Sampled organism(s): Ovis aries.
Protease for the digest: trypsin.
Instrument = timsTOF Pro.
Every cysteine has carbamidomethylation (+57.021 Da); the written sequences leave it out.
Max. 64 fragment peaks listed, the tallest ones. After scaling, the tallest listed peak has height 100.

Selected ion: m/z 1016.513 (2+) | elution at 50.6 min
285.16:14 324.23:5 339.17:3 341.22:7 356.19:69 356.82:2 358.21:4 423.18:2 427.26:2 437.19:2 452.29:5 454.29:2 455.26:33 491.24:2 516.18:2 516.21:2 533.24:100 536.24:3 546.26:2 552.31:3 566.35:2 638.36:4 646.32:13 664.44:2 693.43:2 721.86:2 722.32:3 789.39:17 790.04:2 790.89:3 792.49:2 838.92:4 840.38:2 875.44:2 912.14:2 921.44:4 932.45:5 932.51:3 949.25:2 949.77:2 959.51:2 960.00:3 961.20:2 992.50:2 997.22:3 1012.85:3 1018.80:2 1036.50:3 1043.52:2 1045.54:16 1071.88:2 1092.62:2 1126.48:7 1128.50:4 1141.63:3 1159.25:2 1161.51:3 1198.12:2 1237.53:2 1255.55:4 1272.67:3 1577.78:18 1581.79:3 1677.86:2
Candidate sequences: {"[+43.0058]-AIGAVPLIQGEYMIPCEK": 0.90}
PTMs: carbamylation on the N-terminus
Formula: C90H146N22O27S2
Measured neutral mass: 2031.011 Da
Residues the ladder does not order: I2-G3, L7-Q9, G10-E11, Y12-M13, P15-K18
Annotated peaks:
ion	m/z
b3+	285.16
int(PLI)	324.23
b4+	356.19
int(PLIQ)	452.29
b5+	455.26
y4-NH3+	516.21
y4+	533.24
b6+	552.31
int(PLIQGE)	638.36
y5+	646.32
y13++	789.39
y14++	838.92
y17++	959.51
y17++ M+1	960.00
b11+	1092.62
y9+	1126.48
y10-NH3+	1237.53
y13+	1577.78